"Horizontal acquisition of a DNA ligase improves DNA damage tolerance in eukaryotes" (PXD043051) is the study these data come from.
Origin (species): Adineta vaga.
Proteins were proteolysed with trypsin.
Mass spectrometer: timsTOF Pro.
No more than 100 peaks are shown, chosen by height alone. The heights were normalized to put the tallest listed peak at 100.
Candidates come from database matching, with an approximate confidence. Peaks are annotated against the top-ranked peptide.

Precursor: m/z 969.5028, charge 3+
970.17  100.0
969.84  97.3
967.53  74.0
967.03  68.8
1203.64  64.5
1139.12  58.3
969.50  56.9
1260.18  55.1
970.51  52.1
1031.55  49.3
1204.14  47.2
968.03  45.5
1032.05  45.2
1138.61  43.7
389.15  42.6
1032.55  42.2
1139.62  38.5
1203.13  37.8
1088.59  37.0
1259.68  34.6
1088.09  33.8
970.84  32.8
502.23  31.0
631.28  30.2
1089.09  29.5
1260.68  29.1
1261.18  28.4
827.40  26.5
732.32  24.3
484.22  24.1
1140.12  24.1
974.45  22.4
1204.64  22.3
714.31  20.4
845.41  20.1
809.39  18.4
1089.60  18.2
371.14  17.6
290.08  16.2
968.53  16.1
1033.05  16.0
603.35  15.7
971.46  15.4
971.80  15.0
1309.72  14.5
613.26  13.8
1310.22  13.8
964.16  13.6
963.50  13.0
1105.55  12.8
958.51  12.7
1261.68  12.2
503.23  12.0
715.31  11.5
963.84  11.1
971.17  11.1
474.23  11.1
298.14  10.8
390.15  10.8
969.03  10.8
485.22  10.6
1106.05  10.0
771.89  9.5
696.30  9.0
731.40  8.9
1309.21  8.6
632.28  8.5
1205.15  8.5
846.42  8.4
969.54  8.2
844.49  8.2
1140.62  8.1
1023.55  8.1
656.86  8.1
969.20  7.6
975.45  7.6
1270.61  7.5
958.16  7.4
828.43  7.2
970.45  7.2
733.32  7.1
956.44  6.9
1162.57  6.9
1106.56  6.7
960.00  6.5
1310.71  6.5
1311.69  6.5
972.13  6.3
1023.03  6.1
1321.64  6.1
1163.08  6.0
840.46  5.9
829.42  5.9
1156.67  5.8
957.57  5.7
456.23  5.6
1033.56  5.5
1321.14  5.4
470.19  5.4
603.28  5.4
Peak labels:
ion	m/z
y5	603.35
y6 +Q	731.40
y7 +I	844.49
y8 +L	957.57
y10 +AQ	1156.67
y17++	967.03
y18++ +E	1031.55
y19++ +I	1088.09
y20++ +T	1138.61
y21++ +E	1203.13
y22++ +I	1259.68
y23++ +V	1309.21
b2 +EC[Carbamidomethyl]	290.08
b3 +V	389.15
b4 +I	502.23
b5 +E	631.28
b6 +T	732.32
b7 +I	845.41
b8 +E	974.45
y18-NH3++	1023.03
b3-H2O	371.14
b4-H2O	484.22
b5-H2O	613.26
b6-H2O	714.31
b7-H2O	827.40
b8-H2O	956.44
a4	474.23
a5	603.28
precursor-H2O+++	963.50
precursor+++	969.50
b3 iso1	390.15
b4-H2O iso1	485.22
b4 iso1	503.23
b5 iso1	632.28
b6-H2O iso1	715.31
b6 iso1	733.32
b7 iso1	846.42
precursor-H2O+++ iso1	963.84
precursor-H2O+++ iso2	964.16
y17++ iso1	967.53
y17++ iso2	968.03
y17++ iso3	968.53
precursor+++ iso1	969.84
precursor+++ iso2	970.17
precursor+++ iso3	970.51
b8 iso1	975.45
y18++ iso1	1032.05
y18++ iso2	1032.55
y18++ iso3	1033.05
y19++ iso1	1088.59
y19++ iso2	1089.09
y19++ iso3	1089.60
y20++ iso1	1139.12
y20++ iso2	1139.62
y20++ iso3	1140.12
y21++ iso1	1203.64
y21++ iso2	1204.14
y21++ iso3	1204.64
y22++ iso1	1260.18
y22++ iso2	1260.68
y22++ iso3	1261.18
y23++ iso1	1309.72
y23++ iso2	1310.22
y23++ iso3	1310.71
Best match: EC[Carbamidomethyl]VIETIEPSQLVHDAQLIQSIDLR - almost certain, 99%
Modified residues: carbamidomethylation on C2; Formula: C125H208N34O43S; Theoretical neutral mass: 2905.4855 Da; Matched intensity: 84%; Precursor neutral mass: 2905.487 Da